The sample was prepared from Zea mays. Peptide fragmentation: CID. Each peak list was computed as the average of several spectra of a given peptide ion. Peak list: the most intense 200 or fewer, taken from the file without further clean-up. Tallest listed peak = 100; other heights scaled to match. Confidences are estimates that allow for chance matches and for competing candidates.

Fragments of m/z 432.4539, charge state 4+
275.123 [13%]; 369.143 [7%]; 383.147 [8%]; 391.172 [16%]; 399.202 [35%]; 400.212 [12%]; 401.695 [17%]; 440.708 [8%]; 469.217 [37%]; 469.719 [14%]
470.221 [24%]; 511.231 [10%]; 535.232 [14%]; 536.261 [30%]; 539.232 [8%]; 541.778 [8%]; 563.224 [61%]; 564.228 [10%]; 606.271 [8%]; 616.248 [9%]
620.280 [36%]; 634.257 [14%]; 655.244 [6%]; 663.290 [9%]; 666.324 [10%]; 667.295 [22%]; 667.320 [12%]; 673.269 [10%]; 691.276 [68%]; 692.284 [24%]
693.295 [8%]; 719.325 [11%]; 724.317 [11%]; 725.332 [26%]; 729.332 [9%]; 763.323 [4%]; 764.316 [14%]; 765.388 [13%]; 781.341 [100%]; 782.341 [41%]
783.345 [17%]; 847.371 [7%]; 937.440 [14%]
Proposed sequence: HHSSGGAGVGVGGMHHSR, high, 99%
Modifications: none; Chemical formula: C69H107N29O22S; Theoretical neutral mass: 1725.7866 Da; Intensity explained: 77%; Backbone bonds with an ion: 11 of 17
Interpreted peaks:
b2: 275.123
internal HSSG: 369.143
internal GGMH: 383.147
y7^2: 391.172
y3: 399.202
y3 isotope: 400.212
y8^2: 440.708
y9^2: 469.217
y9^2 isotope: 469.719
a6: 535.232
y4: 536.261
b6: 563.224
b6 isotope: 564.228
a7: 606.271
b7-18: 616.248
b7: 634.257
a8: 663.290
y5: 667.295
b8-18: 673.269
b8: 691.276
b8 isotope: 692.284
b8 2nd isotope: 693.295
y6: 724.317
y7-18: 763.323
y7-17: 764.316
y7: 781.341
y7 isotope: 782.341
y7 2nd isotope: 783.345
b10: 847.371
y9: 937.440